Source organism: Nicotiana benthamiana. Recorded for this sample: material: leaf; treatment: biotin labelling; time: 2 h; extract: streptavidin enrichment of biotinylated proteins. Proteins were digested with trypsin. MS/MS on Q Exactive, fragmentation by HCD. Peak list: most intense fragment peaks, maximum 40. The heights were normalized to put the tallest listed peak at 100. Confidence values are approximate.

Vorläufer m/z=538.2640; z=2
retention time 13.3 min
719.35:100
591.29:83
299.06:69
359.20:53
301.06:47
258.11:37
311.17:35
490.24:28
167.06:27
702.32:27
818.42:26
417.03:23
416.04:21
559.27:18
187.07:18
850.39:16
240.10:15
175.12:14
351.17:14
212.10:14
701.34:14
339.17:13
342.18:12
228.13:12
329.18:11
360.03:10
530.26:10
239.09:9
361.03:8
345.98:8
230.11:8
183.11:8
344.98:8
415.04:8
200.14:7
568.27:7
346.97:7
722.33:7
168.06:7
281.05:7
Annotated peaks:
- 175.12: y1
- 359.20: y3
- 490.24: y4
- 591.29: y5
- 719.35: y6
- 818.42: y7
- 187.07: b2
- 258.11: b3
- 342.18: y3-NH3
- 701.34: y6-H2O
- 702.32: y6-NH3
- 351.17: y6-H2O^2
- 240.10: b3-H2O
- 339.17: b4-H2O
- 568.27: b6-H2O
- 230.11: a3
- 200.14: internal-VQ-CO
- 228.13: internal-VQ
- 311.17: internal-VQT-H2O
- 329.18: internal-VQT
Interpretation: EGAVQTMPSR
Estimated confidence: 0.99
PTMs: none
Chemical formula: C43H74N14O16S
Matched intensity: 62%
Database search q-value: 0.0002